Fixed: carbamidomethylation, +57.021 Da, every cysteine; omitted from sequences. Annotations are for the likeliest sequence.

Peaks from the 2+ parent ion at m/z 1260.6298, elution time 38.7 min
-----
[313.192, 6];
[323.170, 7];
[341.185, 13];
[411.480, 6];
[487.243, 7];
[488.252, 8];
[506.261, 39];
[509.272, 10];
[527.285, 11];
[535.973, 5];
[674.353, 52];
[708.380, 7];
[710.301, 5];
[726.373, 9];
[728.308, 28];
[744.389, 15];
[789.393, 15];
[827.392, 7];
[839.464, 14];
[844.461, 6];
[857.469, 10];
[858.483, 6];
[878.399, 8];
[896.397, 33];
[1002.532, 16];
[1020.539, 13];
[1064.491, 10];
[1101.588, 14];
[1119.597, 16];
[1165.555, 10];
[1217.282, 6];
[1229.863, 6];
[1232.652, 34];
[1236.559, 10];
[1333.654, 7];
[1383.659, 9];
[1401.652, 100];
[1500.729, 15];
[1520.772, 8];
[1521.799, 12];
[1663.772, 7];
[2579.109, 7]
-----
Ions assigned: 506.261 y5, 674.353 y7, 789.393 y8, 1401.652 y14, 1500.729 y15, 1663.772 y16, 744.389 b8, 857.469 b9, 1020.539 b10, 1119.597 b11, 488.252 y5-H2O, 1383.659 y14-H2O, 341.185 b4-H2O, 527.285 b6-H2O, 726.373 b8-H2O, 839.464 b9-H2O, 1002.532 b10-H2O, 1101.588 b11-H2O, 509.272 internal PAPATA
Rank 1: GSITSVQAIYVPADDLTDPAPATAF
Est. probability: 90%
PTMs: none
Calculated mass: 2519.2431 Da
Precursor error: +0.8 ppm
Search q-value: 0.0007
From protein: ATP synthase subunit beta (atpD, Q1CX36)
Position in protein: 307-331
Species: Myxococcus xanthus
Neutral mass: 2519.245 Da
Cleavage: one end was not made by the enzyme
Residues whose order the peaks leave open: G1-A8, P12-T17, P19-A20, P21-F25

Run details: Sample source (organism): Myxococcus xanthus DK 1622. Enzyme used for proteolysis: trypsin. Fragment spectra were generated by HCD and measured on Orbitrap Exploris 480.